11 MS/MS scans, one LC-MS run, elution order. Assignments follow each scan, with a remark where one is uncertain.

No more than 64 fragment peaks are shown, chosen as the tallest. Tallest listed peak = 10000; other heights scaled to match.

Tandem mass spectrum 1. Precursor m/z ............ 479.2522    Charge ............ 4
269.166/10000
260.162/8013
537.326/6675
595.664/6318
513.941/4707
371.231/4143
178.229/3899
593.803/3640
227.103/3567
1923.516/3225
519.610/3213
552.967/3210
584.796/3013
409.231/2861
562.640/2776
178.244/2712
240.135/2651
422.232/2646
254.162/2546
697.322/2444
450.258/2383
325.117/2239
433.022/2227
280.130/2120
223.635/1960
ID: IKELKPEQETT(ph)PRHK 60%; else anything else 40%
Ions assigned: 537.33 = y4, 269.17 = y4(2+), 371.23 = b3

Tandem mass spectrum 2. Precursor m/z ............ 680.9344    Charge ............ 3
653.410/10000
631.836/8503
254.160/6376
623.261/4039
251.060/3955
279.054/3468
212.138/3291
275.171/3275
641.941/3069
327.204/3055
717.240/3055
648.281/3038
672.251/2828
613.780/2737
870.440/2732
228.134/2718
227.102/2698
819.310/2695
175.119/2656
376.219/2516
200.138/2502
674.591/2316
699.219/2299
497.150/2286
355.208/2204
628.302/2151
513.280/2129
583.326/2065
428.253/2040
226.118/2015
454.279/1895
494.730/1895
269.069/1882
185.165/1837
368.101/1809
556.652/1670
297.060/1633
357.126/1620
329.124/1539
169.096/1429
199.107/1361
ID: unknown

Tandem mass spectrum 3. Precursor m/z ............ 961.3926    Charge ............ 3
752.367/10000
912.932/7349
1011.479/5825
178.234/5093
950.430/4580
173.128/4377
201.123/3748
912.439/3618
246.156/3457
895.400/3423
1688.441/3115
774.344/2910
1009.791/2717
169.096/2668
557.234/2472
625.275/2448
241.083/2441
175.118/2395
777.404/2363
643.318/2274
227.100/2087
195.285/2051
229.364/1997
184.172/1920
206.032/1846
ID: unidentified

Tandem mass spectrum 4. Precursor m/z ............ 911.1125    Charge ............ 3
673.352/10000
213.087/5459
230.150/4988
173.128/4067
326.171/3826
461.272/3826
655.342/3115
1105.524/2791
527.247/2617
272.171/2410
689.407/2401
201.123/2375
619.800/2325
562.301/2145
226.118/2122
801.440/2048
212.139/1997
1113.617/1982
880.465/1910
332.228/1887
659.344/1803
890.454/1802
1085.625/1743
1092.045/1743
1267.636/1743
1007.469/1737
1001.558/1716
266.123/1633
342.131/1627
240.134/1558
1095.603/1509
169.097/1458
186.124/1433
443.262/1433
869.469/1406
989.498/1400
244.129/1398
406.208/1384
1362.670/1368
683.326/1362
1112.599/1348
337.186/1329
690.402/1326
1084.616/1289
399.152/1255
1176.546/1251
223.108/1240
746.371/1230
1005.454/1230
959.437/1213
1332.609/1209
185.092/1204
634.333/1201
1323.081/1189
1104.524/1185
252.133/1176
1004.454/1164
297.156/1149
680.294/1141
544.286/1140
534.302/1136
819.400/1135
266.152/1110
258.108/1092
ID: TVPATPPRTGS(ph)PLTVATGNDQAATEAK 30%; else TVPAT(ph)PPRTGSPLTVATGNDQAATEAK 20%; else anything else 50%
The site of the modification is ambiguous.
Ions assigned for the leading candidate: 1004.45 = y10, 1105.52 = y11, 1176.55 = y12, 201.12 = b2, 1007.47 = b20(2+), 173.13 = a2, 1005.45 = y10 M+1

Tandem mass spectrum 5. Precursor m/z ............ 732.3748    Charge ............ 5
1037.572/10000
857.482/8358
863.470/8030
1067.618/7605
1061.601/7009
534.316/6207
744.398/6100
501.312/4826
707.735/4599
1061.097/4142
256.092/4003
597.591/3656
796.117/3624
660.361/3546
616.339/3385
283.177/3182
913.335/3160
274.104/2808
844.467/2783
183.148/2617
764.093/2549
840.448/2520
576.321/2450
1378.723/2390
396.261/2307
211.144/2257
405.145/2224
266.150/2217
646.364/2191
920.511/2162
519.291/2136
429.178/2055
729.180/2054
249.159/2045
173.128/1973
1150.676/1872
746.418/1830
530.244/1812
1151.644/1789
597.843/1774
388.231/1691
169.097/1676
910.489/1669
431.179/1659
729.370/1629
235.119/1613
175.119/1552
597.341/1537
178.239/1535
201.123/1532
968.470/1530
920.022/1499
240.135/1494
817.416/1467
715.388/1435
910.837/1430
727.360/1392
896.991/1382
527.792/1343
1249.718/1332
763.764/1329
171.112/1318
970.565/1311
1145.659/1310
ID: QES(ph)FTKEPTSGPPAPGKLPHISSHPLLQDLAAAR 45%; else QESFT(ph)KEPTSGPPAPGKLPHISSHPLLQDLAAAR 25%; else QESFTKEPTS(ph)GPPAPGKLPHISSHPLLQDLAAAR 10%; else QESFTKEPT(ph)SGPPAPGKLPHISSHPLLQDLAAAR 5%
The site of the modification is ambiguous.
Ions assigned for the leading candidate: 175.12 = y1, 388.23 = y4, 501.31 = y5, 616.34 = y6, 744.40 = y7, 857.48 = y8, 970.57 = y9, 1067.62 = y10, 534.32 = y10(2+), 646.36 = y12(2+), 746.42 = y14(2+), 863.47 = y16(2+), 920.02 = y17(2+), 1061.10 = y20(2+), 707.74 = y20(3+), 763.76 = y22(3+), 796.12 = y23(3+), 840.45 = y8-17, 913.34 = b7-17, 169.10 = int PA, 173.13 = int IS-28, 183.15 = int LP-28, 201.12 = int IS, 211.14 = int LP, 235.12 = int PH, 266.15 = int PPA, 283.18 = int PGK, 396.26 = int PGKL, 764.09 = y22(3+) M+1, 1061.60 = y20(2+) M+1
Likely co-fragmented peptide: DSAMIDDTVVIPSHQVSALAK, charge 3, m/z 733.04; its peaks: 274.10 = b3, 405.15 = b4, 1037.57 = y10, 1249.72 = y12

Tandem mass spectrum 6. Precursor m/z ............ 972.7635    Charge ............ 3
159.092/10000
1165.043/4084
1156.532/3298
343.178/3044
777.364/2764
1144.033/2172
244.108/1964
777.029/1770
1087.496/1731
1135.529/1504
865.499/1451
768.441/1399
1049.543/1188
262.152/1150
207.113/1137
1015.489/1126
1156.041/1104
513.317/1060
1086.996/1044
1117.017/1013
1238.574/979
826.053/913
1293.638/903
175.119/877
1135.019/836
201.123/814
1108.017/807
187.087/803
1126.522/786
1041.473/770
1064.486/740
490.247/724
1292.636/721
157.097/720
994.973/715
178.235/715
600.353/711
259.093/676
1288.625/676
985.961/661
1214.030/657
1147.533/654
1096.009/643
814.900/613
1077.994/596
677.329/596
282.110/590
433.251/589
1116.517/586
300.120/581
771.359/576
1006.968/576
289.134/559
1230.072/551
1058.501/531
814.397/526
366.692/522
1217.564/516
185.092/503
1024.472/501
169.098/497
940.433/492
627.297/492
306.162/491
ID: VGWFPSDC(cam)LEEVANRS(ph)QEGRQESR 85%; else anything else 15%
Ions assigned: 175.12 = y1, 262.15 = y2, 366.69 = y6(2+), 1214.03 = y20(2+), 157.10 = b2, 343.18 = b3, 490.25 = b4, 1058.50 = y9-98, 814.40 = y14-98(2+), 1015.49 = y17-98(2+), 1116.52 = y19-98(2+), 1165.04 = y20-98(2+), 1238.57 = y21-98(2+), 771.36 = b7-18, 282.11 = int PSD-18, 300.12 = int PSD, 159.09 = imm. W, 814.90 = y14-98(2+) M+1, 1117.02 = y19-98(2+) M+1

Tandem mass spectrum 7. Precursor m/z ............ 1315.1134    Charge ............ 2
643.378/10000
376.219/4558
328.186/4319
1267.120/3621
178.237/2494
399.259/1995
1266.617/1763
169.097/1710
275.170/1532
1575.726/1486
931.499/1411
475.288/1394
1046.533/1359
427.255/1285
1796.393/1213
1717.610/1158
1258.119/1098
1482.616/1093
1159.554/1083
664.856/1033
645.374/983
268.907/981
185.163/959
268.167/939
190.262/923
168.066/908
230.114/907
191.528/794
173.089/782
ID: LVDVIC(cam)EKMSESLDT(ph)ADPAVTGAK 40%; else LVDVIC(cam)EKMSES(ph)LDTADPAVTGAK 25%; else LVDVIC(cam)EKMS(ph)ESLDTADPAVTGAK 20%
The site of the modification is ambiguous.
Ions assigned for the leading candidate: 275.17 = y3, 376.22 = y4, 475.29 = y5, 643.38 = y7, 328.19 = b3, 427.26 = b4, 185.16 = a2, 399.26 = a4, 169.10 = int PA, 230.11 = int TGA, 268.17 = int PAV

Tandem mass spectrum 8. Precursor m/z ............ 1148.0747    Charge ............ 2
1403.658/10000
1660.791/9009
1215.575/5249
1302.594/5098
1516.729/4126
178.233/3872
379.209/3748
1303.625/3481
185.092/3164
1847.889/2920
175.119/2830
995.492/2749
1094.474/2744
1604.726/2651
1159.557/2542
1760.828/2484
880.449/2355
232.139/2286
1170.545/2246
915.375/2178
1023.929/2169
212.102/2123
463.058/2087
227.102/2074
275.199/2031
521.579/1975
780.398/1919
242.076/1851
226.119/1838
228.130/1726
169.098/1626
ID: LSFTSVGSITSGYSQSSQVFGR 90%
Ions assigned: 175.12 = y1, 232.14 = y2, 379.21 = y3, 780.40 = y7, 995.49 = y9, 1215.58 = y11, 1302.59 = y12, 1403.66 = y13, 1516.73 = y14, 1660.79 = y16

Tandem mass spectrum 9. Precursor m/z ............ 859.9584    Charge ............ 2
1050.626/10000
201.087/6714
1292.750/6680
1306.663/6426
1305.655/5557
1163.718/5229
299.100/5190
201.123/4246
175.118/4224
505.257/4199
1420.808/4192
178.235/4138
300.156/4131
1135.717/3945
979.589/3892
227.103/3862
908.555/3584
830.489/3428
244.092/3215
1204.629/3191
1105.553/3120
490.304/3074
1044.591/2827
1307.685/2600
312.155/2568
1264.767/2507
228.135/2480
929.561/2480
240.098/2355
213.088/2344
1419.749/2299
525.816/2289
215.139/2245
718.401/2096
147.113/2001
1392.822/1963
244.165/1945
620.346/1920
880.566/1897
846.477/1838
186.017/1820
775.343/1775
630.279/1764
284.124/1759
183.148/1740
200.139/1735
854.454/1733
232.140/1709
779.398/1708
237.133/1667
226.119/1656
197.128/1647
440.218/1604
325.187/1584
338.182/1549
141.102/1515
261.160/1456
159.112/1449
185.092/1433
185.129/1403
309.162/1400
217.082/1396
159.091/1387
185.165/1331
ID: SVLRPELLAAIEQLS(ph) 99%
Ions assigned: 186.02 = y1, 299.10 = y2, 1419.75 = y12, 908.56 = b8, 979.59 = b9, 490.30 = b9(2+), 1050.63 = b10, 525.82 = b10(2+), 1163.72 = b11, 1292.75 = b12, 1420.81 = b13, 201.12 = y2-98, 159.11 = a2, 1135.72 = a11, 1264.77 = a12, 1392.82 = a13
Likely co-fragmented peptide: AEVITC(cam)DVLLVC(cam)IGR, charge 2, m/z 859.45; its peaks: 175.12 = y1, 201.09 = b2, 232.14 = y2, 300.16 = b3, 505.26 = y4, 830.49 = y7, 929.56 = y8, 1044.59 = y9, 1305.66 = y11

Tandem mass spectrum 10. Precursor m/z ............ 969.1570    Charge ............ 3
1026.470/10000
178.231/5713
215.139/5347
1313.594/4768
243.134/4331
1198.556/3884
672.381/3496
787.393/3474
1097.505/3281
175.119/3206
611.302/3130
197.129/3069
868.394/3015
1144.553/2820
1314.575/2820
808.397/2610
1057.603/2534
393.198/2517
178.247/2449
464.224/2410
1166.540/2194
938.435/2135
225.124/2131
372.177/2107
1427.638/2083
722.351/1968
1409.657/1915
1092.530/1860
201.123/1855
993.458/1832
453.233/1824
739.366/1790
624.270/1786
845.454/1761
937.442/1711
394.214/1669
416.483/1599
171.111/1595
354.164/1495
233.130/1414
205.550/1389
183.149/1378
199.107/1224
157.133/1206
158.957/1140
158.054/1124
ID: not identified

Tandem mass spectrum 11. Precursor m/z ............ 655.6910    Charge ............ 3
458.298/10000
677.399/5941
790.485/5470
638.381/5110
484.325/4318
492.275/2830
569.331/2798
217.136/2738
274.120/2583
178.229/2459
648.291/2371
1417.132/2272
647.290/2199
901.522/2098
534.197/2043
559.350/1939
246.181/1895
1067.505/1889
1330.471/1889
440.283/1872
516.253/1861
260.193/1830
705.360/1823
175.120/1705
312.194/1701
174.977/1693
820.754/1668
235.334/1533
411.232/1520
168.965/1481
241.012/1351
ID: IMC(cam)EILSSLQIGNFLVK 90%
Ions assigned: 246.18 = y2, 677.40 = y6, 790.49 = y7, 647.29 = b5, 901.52 = y8-17, 217.14 = a2, 516.25 = int C(cam)EIL

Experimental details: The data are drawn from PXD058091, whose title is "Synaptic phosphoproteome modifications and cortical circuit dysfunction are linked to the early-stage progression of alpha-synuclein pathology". Taxonomy: Mus musculus. Recorded for this sample: strain: C57; material: sensorimotor cortex homogenate; treatment: alpha-synuclein preformed fibrils; time: 3 months post-injection; extract: phosphopeptide enrichment (PolyMAC). Protease for the digest: trypsin. MS instrument: Orbitrap Fusion Lumos | fragmentation: HCD.